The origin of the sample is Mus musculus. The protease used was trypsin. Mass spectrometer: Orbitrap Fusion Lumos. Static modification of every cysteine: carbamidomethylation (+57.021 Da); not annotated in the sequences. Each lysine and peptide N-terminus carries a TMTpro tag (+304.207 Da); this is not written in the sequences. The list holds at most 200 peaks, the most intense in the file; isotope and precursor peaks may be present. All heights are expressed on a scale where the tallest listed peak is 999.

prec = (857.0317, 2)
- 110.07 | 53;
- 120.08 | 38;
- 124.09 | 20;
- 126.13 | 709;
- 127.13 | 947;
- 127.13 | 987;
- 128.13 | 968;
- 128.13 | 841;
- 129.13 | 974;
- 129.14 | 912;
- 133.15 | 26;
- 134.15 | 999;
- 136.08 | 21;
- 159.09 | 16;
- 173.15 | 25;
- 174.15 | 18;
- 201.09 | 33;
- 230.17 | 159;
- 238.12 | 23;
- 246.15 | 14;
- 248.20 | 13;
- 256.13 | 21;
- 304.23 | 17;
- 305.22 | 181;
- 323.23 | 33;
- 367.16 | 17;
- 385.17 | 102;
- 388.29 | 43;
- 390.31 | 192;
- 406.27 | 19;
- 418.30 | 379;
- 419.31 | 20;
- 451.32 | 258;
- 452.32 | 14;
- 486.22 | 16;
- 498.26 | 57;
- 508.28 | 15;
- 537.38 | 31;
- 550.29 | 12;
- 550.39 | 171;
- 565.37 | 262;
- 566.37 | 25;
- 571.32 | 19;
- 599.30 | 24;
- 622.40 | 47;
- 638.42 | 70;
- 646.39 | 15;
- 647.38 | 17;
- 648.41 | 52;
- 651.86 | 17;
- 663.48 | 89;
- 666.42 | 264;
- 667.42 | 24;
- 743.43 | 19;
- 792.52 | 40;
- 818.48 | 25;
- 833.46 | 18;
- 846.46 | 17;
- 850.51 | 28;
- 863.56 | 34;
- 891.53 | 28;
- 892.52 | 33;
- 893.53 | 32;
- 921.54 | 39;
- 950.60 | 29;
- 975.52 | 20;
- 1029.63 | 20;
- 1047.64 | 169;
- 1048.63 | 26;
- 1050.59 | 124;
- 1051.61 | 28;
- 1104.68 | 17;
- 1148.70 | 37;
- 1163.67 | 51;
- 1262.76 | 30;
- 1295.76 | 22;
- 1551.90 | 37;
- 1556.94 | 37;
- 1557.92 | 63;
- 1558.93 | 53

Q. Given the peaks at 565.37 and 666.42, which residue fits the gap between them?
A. The peaks are 101.05 apart, matching threonine (T) with residue mass 101.05.

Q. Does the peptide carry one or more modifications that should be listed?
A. None to report.

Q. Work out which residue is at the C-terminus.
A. K, lysine.

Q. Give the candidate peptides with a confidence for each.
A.
1) IFTPSAEIVK	secure, 99%

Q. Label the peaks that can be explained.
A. 120.08 [imm. F]; 126.13 [tag reporter]; 127.13 [tag reporter]; 127.13 [tag reporter]; 128.13 [tag reporter]; 128.13 [tag reporter]; 129.13 [tag reporter]; 129.14 [tag reporter]; 133.15 [tag reporter]; 134.15 [tag reporter]; 201.09 [int AE]; 238.12 [int PSA-H2O]; 256.13 [int PSA]; 305.22 [intact tag]; 385.17 [int PSAE]; 390.31 [a1]; 418.30 [b1]; 419.31 [b1 M+1]; 451.32 [y1]; 452.32 [y1 M+1]; 498.26 [int PSAEI]; 537.38 [a2]; 550.39 [y2]; 565.37 [b2]; 566.37 [b2 M+1]; 638.42 [a3]; 648.41 [b3-H2O]; 663.48 [y3]; 666.42 [b3]; 667.42 [b3 M+1]; 792.52 [y4]; 850.51 [b5]; 863.56 [y5]; 921.54 [b6]; 950.60 [y6]; 1029.63 [y7-H2O]; 1047.64 [y7]; 1050.59 [b7]; 1148.70 [y8]; 1163.67 [b8]; 1295.76 [y9]

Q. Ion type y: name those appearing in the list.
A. y1, y2, y3, y4, y5, y6, y7, y8 and y9.

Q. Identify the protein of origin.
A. Polyribonucleotide nucleotidyltransferase 1, mitochondrial (Pnpt1, Q8K1R3), residues 276 to 285.